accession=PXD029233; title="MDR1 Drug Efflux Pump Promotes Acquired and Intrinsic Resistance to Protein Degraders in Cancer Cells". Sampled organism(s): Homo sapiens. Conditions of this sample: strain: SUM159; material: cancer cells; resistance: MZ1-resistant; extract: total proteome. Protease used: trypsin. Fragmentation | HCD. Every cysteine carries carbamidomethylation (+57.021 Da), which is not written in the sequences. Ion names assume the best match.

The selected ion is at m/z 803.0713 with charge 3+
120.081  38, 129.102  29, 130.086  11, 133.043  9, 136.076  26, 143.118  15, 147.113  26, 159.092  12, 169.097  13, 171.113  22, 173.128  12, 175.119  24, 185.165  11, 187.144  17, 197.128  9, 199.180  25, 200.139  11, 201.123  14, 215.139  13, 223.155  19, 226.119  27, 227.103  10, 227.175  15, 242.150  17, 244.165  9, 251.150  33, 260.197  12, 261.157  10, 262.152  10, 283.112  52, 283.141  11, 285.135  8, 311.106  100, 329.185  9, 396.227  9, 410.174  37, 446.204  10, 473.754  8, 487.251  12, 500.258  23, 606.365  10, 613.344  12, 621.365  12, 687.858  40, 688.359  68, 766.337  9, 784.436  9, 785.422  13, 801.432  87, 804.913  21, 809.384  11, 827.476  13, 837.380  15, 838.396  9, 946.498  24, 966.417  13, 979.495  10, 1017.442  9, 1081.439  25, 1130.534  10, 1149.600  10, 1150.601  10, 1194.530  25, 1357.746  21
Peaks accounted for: Imm-C(cam) 133.043 | y1 175.119 | y5 500.258 | y6 613.344 | y8 827.476 | b9-17 1017.442
Proposed sequence: RLEM[Oxidation]TGVCASQM[Oxidation]ALTLLGGPNR [low]